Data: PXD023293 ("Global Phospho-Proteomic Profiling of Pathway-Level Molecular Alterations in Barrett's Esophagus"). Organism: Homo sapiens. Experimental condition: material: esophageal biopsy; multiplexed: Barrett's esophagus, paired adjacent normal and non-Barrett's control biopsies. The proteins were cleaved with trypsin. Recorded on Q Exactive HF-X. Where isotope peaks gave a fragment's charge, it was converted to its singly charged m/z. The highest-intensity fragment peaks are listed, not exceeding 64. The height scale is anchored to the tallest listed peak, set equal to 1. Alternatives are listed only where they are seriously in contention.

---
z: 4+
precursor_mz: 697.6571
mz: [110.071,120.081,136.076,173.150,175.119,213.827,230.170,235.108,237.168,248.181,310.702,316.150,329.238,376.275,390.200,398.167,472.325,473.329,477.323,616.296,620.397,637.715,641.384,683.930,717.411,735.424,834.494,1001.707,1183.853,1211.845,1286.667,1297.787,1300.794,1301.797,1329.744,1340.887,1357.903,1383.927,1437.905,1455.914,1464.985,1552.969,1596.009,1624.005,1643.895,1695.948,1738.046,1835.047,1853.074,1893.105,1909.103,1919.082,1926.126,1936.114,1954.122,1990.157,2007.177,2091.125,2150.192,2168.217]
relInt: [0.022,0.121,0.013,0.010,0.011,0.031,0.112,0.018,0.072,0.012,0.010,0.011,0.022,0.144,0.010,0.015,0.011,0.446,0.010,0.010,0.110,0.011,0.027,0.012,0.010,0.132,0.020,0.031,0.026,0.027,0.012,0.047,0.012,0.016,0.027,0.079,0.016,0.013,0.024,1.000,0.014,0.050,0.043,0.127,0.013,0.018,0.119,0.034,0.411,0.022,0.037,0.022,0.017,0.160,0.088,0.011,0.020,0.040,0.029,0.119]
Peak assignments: F immonium = 120.08, intact tag = 230.17, y2++ = 237.17, y3++ = 310.70, int. DTV = 316.15, y1 = 376.28, int. DPAN = 398.17, y2 = 473.33, y3 = 620.40, y4-H2O = 717.41, y4 = 735.42, y5 = 834.49, b3 = 1001.71, a5 = 1183.85, b5 = 1211.85, b6 = 1340.89, b7-H2O = 1437.91, b7 = 1455.91, b8 = 1552.97, a9 = 1596.01, b9 = 1624.01, b10 = 1738.05, b11 = 1853.07, a12 = 1926.13, b12-H2O = 1936.11, b12 = 1954.12, b14-H2O = 2150.19, b14 = 2168.22
ID: (tmt)-GK(tmt)K(tmt)PIEDPANDTVDFPK(tmt)
Probability correct: 99%
Molecular formula: C115[13C]16H211N25[15N]4O36; Theoretical neutral mass: 2786.5990 Da; Precursor error: +0.1 ppm; Intensity explained: 85%; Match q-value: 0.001; Precursor neutral mass: 2786.599 Da; Residues the ladder does not order: G1-K3, P4-I5